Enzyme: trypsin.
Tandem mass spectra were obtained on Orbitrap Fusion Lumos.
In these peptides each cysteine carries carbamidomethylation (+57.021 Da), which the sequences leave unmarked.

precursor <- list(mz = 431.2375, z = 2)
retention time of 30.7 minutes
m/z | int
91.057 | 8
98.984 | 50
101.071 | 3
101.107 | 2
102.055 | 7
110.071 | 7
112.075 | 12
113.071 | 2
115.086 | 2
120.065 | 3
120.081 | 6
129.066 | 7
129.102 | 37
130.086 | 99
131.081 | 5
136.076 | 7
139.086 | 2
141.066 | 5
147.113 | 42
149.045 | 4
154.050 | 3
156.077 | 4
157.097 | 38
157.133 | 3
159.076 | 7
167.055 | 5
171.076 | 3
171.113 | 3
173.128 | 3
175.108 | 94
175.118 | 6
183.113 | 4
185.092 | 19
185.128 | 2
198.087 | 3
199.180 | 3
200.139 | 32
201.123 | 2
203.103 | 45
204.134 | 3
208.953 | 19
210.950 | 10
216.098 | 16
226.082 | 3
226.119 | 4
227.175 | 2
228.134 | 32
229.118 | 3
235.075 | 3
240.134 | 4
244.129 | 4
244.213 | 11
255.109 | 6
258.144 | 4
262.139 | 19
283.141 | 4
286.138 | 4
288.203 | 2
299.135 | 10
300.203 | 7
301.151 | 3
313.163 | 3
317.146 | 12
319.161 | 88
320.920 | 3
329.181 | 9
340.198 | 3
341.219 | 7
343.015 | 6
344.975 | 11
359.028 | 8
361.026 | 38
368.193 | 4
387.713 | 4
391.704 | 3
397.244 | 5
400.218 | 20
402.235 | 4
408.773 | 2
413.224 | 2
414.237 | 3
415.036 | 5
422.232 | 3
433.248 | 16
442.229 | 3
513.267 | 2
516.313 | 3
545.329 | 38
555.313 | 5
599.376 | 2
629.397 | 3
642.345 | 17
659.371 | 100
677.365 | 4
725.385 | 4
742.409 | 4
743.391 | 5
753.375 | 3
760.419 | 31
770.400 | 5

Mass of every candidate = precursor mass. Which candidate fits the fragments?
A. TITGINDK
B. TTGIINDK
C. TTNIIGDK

Which one? C, TTNIIGDK. Compare the matched b and y ions: 3 for A, 5 for B and 8 for C.

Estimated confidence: 99%
Marked peaks: Imm-K (101.107); y1-H2O (129.102); y1-NH3 (130.086); y1 (147.113); internal IG (171.113); a2 (175.108); b2-H2O (185.092); internal TN-H2O (198.087); internal II-CO (199.180); internal NI-CO (200.139); b2 (203.103); internal TN (216.098); internal II (227.175); internal NI (228.134); y2-H2O (244.129); y2 (262.139); internal IGD (286.138); b3-H2O (299.135); y3-H2O (301.151); b3 (317.146); y3 (319.161); internal TNI (329.181); internal NII (341.219); y4-H2O (414.237); prec-H2O²⁺ (422.232); y5 (545.329); y6-NH3 (642.345); y6 (659.371); y7-H2O (742.409); y7-NH3 (743.391); y7 (760.419)